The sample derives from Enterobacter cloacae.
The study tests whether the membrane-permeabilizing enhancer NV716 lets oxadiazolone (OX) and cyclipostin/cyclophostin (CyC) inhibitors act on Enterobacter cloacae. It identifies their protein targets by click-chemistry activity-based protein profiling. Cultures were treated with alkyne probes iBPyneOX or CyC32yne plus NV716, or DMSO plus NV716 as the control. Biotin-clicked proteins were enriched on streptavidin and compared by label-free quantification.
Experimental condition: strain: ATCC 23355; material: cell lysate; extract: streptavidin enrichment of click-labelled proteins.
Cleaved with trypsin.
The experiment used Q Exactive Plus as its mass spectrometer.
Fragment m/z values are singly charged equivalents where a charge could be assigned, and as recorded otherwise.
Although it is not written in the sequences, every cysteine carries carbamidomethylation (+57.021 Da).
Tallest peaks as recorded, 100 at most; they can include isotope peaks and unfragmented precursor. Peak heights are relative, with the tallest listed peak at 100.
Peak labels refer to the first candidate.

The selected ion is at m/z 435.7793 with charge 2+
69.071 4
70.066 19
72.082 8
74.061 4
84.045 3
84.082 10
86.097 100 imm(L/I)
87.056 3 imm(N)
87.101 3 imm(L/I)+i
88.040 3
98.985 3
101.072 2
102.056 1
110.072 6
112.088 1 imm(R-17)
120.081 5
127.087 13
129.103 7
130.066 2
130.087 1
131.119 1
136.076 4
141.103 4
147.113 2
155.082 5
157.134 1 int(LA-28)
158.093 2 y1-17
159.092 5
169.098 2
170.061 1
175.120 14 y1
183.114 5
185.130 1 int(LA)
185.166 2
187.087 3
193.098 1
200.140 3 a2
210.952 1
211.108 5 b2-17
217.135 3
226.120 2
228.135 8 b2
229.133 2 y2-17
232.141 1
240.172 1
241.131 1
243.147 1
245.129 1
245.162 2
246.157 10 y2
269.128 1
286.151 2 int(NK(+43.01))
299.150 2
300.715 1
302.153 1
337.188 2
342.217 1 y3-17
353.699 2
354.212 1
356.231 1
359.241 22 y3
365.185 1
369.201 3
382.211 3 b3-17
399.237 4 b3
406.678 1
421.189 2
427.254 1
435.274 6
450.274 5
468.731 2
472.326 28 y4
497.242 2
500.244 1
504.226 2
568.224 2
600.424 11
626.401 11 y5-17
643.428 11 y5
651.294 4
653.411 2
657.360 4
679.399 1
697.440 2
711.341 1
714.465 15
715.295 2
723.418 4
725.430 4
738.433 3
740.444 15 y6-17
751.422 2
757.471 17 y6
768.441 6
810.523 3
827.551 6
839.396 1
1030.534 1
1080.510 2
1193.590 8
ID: INK(+43.01)LLAR, probability 90%
Molecular formula: C38H71N13O10 | Calculated monoisotopic mass: 869.5447 Da | Intensity explained: 51% | Stretches of unproven order: none